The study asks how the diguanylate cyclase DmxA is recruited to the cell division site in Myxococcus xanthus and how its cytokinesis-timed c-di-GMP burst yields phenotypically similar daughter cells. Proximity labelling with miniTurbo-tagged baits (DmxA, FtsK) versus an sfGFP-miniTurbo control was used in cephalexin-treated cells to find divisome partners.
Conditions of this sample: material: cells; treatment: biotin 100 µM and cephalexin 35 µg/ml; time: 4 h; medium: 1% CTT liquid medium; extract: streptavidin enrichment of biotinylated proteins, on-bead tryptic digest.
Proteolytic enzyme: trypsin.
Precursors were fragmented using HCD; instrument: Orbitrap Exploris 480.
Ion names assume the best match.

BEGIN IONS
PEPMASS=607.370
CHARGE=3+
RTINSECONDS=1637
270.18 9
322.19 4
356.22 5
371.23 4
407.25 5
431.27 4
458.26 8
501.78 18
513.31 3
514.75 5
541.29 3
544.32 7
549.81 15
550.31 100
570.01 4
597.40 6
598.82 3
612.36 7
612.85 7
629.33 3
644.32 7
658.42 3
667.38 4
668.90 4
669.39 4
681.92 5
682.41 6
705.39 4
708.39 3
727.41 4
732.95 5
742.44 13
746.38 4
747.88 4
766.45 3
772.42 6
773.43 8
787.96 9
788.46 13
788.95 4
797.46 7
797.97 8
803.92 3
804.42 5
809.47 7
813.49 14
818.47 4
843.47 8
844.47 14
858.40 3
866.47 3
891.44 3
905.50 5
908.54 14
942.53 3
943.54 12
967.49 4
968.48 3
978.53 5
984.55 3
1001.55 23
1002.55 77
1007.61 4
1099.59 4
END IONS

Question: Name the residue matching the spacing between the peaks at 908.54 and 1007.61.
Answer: Measured gap 99.07 versus residue mass 99.07: a match to valine (V).

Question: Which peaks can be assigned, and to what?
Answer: y4 = 458.26; y7 +GKV = 742.44; y8 +A = 813.49; y8^2+ = 407.25; y12^2+ = 612.36; y13^2+ +L = 668.90; y14^2+ +K = 732.95; y15^2+ +E = 797.46; b3 +LLE = 356.22; b5 +KL = 597.40; b7 +PD = 809.47; b8 +V = 908.54; b9 +V = 1007.61; b13^2+ = 681.92; b15^2+ +PD = 787.96; y15-H2O^2+ = 788.46; y15-NH3^2+ = 788.95; VVA internal = 270.18; LEK internal = 371.23; y15^2+ M+1 = 797.97

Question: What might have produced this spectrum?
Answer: LLEKLPDVVAGKVPDVK - 0.99

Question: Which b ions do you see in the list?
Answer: b3, b5, b7, b8, b9, b13 and b15.

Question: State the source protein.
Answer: Uncharacterized protein (HNV28_24490, A0A7Y4ILG0), residues 79 to 95; it is shared, with other genes numbering 2.

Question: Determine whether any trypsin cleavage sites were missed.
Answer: The count is 2, after K4 and K12.

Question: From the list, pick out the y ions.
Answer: y4, y7, y8, y12, y13, y14 and y15.